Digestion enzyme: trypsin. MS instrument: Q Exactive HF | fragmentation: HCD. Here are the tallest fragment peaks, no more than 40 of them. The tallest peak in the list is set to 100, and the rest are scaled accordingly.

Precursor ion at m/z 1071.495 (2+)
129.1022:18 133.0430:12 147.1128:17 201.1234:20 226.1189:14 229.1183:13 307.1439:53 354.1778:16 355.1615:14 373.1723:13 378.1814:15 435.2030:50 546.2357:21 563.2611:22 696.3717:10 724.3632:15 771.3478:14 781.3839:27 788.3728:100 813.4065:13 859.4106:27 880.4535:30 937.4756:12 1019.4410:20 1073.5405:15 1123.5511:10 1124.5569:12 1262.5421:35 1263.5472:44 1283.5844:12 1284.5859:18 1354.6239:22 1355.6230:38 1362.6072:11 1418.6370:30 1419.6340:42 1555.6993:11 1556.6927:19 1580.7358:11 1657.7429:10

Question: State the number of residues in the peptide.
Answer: 20 residues long.

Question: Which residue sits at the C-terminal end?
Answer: K (lysine).

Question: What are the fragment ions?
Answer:
ion	m/z
y1+ +K	147.1128
y2+ +C(+57.02)	307.1439
y3+ +A	378.1814
y4+ +G	435.2030
y5+ +Q	563.2611
y7+ +PQ	788.3728
y8+ +A	859.4106
y9+ +C(+57.02)	1019.4410
y11+ +GW	1262.5421
y13+ +GV	1418.6370
y14+ +H	1555.6993
b2+ +DI	229.1183
b4+ +SG	373.1723
b7+ +LTH	724.3632
b8+ +G	781.3839
b9+ +V	880.4535
b10+ +G	937.4756
b11+ +W	1123.5511
b12+ +C(+57.02)	1283.5844
b13+ +A	1354.6239
y1-H2O+	129.1022
y5-NH3+	546.2357
y7-NH3+	771.3478
b4-H2O+	355.1615
a2+	201.1234
a7+	696.3717
internal PQ	226.1189
internal PQQ	354.1778
Imm-C(cam)	133.0430
b11+ M+1	1124.5569
y11+ M+1	1263.5472
b12+ M+1	1284.5859
y13+ M+1	1419.6340
y14+ M+1	1556.6927

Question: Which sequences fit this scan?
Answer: DISGLTHGVGWC(+57.02)APQQGAC(+57.02)K (confident)

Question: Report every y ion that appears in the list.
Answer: y1, y2, y3, y4, y5, y7, y8, y9, y11, y13 and y14.